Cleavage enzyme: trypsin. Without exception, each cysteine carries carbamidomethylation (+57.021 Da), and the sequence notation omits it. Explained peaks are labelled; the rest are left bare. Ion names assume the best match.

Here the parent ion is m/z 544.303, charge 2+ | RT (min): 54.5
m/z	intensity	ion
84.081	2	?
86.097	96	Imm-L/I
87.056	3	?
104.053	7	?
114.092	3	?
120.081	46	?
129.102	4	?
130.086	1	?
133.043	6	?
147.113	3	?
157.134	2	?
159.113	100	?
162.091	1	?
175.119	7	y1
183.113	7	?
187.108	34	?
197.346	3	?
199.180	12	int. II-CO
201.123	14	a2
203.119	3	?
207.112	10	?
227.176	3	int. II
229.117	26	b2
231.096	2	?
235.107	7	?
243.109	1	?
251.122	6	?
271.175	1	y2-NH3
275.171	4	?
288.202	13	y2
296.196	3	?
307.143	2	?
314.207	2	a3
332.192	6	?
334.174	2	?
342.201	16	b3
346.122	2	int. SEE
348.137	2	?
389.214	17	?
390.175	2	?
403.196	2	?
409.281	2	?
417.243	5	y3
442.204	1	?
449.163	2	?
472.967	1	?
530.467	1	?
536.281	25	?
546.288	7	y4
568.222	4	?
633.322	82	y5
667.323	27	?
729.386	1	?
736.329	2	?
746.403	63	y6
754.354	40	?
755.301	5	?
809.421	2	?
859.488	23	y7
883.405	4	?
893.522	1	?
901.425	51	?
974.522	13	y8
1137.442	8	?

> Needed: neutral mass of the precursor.
1086.591 Da, i.e. (m/z − 1.00728) × 2.

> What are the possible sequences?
{"LDIISEELR": "very strong"}

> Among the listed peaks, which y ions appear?
y1, y2, y3, y4, y5, y6, y7 and y8.

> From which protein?
Obg-like ATPase 1 (SMACR_04940, A0A8S8ZFH1), residues 351 to 359.

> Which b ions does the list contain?
b2 and b3.

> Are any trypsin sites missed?
The peptide contains none.